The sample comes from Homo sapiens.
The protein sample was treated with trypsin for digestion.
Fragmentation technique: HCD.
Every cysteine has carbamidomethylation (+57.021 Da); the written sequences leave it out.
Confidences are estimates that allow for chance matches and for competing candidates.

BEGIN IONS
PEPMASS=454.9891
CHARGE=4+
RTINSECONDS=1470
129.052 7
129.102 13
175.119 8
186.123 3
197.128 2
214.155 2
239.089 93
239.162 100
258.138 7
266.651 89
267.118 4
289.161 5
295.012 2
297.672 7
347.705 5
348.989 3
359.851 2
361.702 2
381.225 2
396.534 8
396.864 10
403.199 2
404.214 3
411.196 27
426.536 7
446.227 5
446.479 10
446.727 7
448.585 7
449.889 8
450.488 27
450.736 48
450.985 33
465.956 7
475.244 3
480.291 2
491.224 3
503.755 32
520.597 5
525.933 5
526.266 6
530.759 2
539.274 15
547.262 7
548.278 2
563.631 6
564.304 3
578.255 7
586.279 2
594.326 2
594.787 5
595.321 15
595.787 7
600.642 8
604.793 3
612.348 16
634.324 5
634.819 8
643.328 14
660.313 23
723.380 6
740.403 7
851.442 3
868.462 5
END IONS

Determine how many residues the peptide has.
It has 16 residues.

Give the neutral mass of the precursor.
The neutral mass is 1815.927 Da, from (m/z − 1.00728) × 4.

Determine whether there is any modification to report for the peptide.
Nope.

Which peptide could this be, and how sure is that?
1. QIRVDQAGKSSDNRSR [0.99]

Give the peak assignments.
y1 (175.119), y4^2 (266.651), y7^2 (411.196), y8^2 (475.244), y9^2 (503.755), y10^2 (539.274), y10^3 (359.851), y14^3 (525.933), y15^3 (563.631), b5 (612.348), b6 (740.403), b8 (868.462), b12^2 (643.328), b15^3 (548.278), y4-NH3^2 (258.138), y10-NH3^2 (530.759), y11-NH3^2 (594.787), b3-NH3 (381.225), b4-NH3 (480.291), b5-NH3 (595.321), b5-H2O^2 (297.672), b6-NH3 (723.380), b6-H2O^2 (361.702), b8-NH3 (851.442), b12-H2O^2 (634.324), b12-NH3^2 (634.819), a2 (214.155), precursor-H2O^4 (450.488), precursor-NH3^4 (450.736), internal GK (186.123), precursor-NH3^4 iso1 (450.985), y14^3 iso1 (526.266)

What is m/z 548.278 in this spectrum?
The ion at m/z 548.278 is b15^3, corresponding to the first 15 residues (QIRVDQAGKSSDNRS), charge 3+.